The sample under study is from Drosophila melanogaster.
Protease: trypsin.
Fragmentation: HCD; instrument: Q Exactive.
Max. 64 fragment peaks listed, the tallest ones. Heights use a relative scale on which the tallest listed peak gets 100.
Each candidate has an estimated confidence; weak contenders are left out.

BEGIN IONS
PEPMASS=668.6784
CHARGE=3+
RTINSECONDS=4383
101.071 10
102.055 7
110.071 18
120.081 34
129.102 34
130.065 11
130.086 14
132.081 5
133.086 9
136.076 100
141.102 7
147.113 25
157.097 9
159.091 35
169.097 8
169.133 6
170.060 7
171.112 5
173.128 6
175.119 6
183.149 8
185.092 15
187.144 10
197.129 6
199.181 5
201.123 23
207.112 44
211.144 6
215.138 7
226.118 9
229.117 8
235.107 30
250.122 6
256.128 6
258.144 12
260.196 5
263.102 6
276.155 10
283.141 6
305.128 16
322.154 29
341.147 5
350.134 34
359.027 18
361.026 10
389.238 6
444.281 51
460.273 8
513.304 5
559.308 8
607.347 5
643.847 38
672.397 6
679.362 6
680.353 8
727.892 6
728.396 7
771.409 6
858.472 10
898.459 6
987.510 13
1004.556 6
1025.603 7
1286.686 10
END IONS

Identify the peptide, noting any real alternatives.
- YADISPAPGQHFIFALEK, probability 99%

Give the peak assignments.
- Y immonium, 136.076
- a2, 207.112
- y11(2+), 643.847
- b3, 350.134
- F immonium, 120.081
- y1-18, 129.102
- b2, 235.107
- y1, 147.113
- int. IS, 201.123
- H immonium, 110.071
- int. SP, 185.092
- y1-17, 130.086
- y2-18, 258.144
- Q immonium, 101.071
- y11, 1286.686
- y2, 276.155
- int. SP-28, 157.097
- int. APG, 226.118
- int. PA, 169.097
- y4, 460.273
- int. DI, 229.117
- int. PGQHFI, 680.353
- int. PA-28, 141.102
- E immonium, 102.055
- y13(2+)+i, 728.396
- y13(2+), 727.892
- y3, 389.238
- int. IS-28, 173.128
- int. PGQ, 283.141
- y8, 1004.556
- y14(2+), 771.409
- y12(2+), 679.362
- int. SPA, 256.128
- y5, 607.347

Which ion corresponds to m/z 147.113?
m/z 147.113: y1, the last residue (K), charge 1+.

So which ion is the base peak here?
The ion at m/z 136.076 is Y immonium, corresponding to the immonium ion of tyrosine.